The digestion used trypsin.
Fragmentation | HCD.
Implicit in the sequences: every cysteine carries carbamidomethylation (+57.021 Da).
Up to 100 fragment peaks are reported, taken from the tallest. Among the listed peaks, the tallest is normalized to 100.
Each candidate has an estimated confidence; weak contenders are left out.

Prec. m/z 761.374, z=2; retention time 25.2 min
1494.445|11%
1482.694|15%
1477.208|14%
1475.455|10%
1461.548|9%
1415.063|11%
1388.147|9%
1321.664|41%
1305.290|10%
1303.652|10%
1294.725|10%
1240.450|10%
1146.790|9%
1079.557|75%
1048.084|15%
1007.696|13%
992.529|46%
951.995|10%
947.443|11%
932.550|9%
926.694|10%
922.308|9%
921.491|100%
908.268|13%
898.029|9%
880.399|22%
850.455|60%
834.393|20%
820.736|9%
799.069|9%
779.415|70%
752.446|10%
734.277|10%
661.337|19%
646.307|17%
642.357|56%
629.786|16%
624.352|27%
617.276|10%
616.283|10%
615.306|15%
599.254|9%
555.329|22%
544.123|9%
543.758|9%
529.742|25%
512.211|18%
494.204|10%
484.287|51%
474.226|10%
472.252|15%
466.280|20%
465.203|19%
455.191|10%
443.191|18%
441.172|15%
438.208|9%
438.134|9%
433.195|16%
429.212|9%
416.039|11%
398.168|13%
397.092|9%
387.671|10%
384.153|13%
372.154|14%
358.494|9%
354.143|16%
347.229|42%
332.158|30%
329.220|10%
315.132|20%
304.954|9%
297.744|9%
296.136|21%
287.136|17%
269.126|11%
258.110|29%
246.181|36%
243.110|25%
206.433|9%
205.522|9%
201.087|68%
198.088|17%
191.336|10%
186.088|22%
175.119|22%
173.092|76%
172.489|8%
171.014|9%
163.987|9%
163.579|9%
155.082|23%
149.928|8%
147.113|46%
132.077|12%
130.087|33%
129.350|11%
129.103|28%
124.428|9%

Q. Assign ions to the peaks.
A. [(147.113, "y1"), (246.181, "y2"), (347.229, "y3"), (484.287, "y4"), (555.329, "y5"), (642.357, "y6"), (779.415, "y7"), (850.455, "y8"), (921.491, "y9"), (992.529, "y10"), (1079.557, "y11"), (1321.664, "y14"), (661.337, "y14²⁺"), (201.087, "b2"), (258.110, "b3"), (315.132, "b4"), (443.191, "b5"), (880.399, "b10"), (129.103, "y1-H2O"), (130.087, "y1-NH3"), (329.220, "y3-H2O"), (466.280, "y4-H2O"), (624.352, "y6-H2O"), (1303.652, "y14-H2O"), (512.211, "b6-H2O"), (629.786, "b14-H2O²⁺"), (173.092, "a2"), (287.136, "a4"), (186.088, "int. GQ"), (243.110, "int. GGQ"), (296.136, "int. AHS"), (372.154, "int. EGGQ"), (433.195, "int. HSAH")]

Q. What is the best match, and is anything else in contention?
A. AEGGQSAAAHSAHTVK - 99%

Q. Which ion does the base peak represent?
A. m/z 921.491 is assigned as y9, that is, the last 9 residues (AAHSAHTVK), charge 1+.

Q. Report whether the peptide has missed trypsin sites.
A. No, none.